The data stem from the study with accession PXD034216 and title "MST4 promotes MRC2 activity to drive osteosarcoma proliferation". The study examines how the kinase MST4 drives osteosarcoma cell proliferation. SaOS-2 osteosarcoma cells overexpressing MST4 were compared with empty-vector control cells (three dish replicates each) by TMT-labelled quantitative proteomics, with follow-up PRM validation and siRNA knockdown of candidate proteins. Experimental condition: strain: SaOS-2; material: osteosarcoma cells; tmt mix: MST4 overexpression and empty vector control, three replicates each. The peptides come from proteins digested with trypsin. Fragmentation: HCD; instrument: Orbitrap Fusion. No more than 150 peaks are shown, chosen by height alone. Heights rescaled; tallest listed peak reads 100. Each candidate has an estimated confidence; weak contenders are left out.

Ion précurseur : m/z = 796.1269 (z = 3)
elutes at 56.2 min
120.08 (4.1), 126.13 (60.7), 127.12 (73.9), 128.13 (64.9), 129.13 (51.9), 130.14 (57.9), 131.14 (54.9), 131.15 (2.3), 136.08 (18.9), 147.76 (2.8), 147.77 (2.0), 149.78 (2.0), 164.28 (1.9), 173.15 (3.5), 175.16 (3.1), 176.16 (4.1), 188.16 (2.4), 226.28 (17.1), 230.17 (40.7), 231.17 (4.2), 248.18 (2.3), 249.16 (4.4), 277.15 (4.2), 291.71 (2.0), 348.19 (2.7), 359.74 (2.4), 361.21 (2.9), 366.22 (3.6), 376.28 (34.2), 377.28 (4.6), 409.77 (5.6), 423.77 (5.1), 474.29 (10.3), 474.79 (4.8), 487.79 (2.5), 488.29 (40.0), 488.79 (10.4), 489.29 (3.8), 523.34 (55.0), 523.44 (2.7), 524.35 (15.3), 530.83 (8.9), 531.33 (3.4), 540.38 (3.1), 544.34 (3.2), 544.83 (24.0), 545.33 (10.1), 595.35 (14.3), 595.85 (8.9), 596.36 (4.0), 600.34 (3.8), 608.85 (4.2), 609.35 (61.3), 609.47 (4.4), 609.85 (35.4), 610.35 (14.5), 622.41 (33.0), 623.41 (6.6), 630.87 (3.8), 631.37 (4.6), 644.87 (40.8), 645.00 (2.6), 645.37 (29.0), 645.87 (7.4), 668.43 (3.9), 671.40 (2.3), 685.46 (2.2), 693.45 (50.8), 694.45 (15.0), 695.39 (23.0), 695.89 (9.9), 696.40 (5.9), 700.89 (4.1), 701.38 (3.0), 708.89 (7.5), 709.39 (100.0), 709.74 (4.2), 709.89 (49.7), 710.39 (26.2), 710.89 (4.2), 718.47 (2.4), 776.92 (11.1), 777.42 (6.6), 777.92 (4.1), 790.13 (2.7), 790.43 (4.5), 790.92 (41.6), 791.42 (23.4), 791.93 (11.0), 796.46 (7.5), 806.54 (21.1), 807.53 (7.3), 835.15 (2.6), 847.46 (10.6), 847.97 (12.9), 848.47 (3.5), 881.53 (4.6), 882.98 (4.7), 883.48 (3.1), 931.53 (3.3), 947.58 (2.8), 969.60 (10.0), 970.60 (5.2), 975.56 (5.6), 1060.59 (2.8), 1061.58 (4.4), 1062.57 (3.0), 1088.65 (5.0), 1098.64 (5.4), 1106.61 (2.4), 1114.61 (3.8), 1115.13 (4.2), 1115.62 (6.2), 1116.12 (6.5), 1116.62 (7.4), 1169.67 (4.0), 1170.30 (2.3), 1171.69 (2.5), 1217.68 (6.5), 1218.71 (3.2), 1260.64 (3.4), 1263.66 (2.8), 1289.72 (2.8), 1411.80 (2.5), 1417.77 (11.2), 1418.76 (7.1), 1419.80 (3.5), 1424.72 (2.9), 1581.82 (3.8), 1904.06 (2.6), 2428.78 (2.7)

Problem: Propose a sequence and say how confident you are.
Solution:
1. (tmt)-MK(tmt)QELEAEYLAVFK(tmt) [secure]

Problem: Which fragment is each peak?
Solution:
709.39: b8 2+
127.12: reporter
128.13: reporter
609.35: b6 2+
126.13: reporter
130.14: reporter
523.34: y2
131.14: reporter
129.13: reporter
693.45: y4
709.89: b8 2+ 13C
790.92: b9 2+
644.87: b7 2+
230.17: tag ion
488.29: b4 2+
609.85: b6 2+ 13C
376.28: y1
622.41: y3
645.37: b7 2+ 13C
710.39: b8 2+ 13C2
544.83: b5 2+
791.42: b9 2+ 13C
806.54: y5
136.08: imm. Y
524.35: y2 13C
694.45: y4 13C
610.35: b6 2+ 13C2
847.97: b10 2+ 13C
1417.77: b8
791.93: b9 2+ 13C2
847.46: b10 2+
488.79: b4 2+ 13C
545.33: b5 2+ 13C
969.60: y6
645.87: b7 2+ 13C2
623.41: y3 13C
975.56: b4
1098.64: y7
970.60: y6 13C
423.77: b3 2+
1088.65: b5
882.98: b11 2+
377.28: y1 13C
249.16: int(YL-CO)
277.15: int(YL)
231.17: tag ion 13C
710.89: b8 2+ 13C3
120.08: imm. F
1169.67: y8
489.29: b4 2+ 13C2
600.34: b6-H2O 2+
848.47: b10 2+ 13C2
361.21: b1
947.58: a4
348.19: int(YLA)
1411.80: y10
359.74: b2 2+
718.47: b2
131.15: reporter

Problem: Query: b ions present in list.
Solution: b1, b2, b3, b4, b5, b6, b7, b8, b9, b10 and b11.